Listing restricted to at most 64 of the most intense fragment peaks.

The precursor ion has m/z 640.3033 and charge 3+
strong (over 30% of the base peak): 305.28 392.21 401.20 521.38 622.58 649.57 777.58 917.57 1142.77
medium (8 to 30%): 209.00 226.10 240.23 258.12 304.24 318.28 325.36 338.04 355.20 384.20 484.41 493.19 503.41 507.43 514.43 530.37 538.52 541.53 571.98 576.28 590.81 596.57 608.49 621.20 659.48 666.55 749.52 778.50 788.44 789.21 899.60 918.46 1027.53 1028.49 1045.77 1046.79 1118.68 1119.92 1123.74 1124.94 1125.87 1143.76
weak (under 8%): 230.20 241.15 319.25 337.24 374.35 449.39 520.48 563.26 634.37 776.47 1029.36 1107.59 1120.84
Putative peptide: [TMTpro]-SEQQPQEEEEPER
Reliability: 99%
Precursor error: +0.2 ppm; Intensity explained: 47%; Bonds covered: 11 of 12; Organism: Mus musculus
Matched peaks: y2 (304.24), b1 (392.21), y3 (401.20), b2-H2O (503.41), b2 (521.38), y4 (530.37), y9 2+ (571.98), b3 (649.57), y5 (659.48), b4 (777.58), b4 isotope (778.50), y6 (788.44), y7 (917.57), y7 isotope (918.46), y8 (1045.77), y8 isotope (1046.79), y9 (1142.77), y9 isotope (1143.76)

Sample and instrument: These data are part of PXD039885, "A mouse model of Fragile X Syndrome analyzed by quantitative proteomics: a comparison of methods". Source species: Mus musculus. Proteolysis: trypsin. Spectra were acquired by HCD fragmentation; the instrument was Orbitrap Eclipse. Fragment masses are of low resolution, good to about 0.5 m/z.